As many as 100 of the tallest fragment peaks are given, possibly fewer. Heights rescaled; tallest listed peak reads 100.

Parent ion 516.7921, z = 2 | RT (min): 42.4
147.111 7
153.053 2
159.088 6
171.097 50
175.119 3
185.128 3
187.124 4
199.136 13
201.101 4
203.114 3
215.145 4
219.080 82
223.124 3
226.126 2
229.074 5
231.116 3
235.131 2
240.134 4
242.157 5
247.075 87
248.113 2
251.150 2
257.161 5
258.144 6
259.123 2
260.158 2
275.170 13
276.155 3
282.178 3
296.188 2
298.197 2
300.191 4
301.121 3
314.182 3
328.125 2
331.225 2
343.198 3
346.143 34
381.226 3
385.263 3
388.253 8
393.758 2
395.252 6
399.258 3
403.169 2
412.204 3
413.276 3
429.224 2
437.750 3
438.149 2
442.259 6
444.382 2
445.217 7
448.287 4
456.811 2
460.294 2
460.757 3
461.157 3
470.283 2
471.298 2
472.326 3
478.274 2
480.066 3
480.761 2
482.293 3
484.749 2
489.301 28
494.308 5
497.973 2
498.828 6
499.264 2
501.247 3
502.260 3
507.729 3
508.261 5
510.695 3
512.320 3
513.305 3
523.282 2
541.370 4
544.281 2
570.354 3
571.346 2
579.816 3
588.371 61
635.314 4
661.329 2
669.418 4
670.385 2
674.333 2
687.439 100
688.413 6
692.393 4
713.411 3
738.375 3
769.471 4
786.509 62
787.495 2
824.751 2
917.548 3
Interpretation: DMVVVTLQK
Estimated probability: 99%
Runners-up: none close
Modified residues: none | Chemical formula: C45H81N11O14S | Calculated monoisotopic mass: 1031.5685 Da | Mass error: +1.1 ppm | Cleavages seen: 8 of 8 | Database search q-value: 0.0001 | Protein match: SGS domain-containing protein (TGME49_305820, A0A125YLY5) | Position in protein: 179-187 | Taxon: Toxoplasma gondii | Residues whose order the peaks leave open: none
Interpreted peaks:
mz,ion
147.111,y(1)+
275.170,y(2)+
388.253,y(3)+
489.301,y(4)+
588.371,y(5)+
687.439,y(6)+
786.509,y(7)+
393.758,y(7)++
917.548,y(8)+
247.075,b(2)+
346.143,b(3)+
445.217,b(4)+
544.281,b(5)+
257.161,y(2)-H2O+
258.144,y(2)-NH3+
571.346,y(5)-NH3+
219.080,a(2)+
231.116,internal MV
300.191,internal VVT
343.198,internal TLQ
399.258,internal VVVT
413.276,internal VVTL

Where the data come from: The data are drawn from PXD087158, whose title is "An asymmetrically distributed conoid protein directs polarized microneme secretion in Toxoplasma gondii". Sample origin: Toxoplasma gondii ME49. The sample: extract: streptavidin enrichment of biotinylated proteins, in-gel tryptic digest. Enzyme used for proteolysis: trypsin.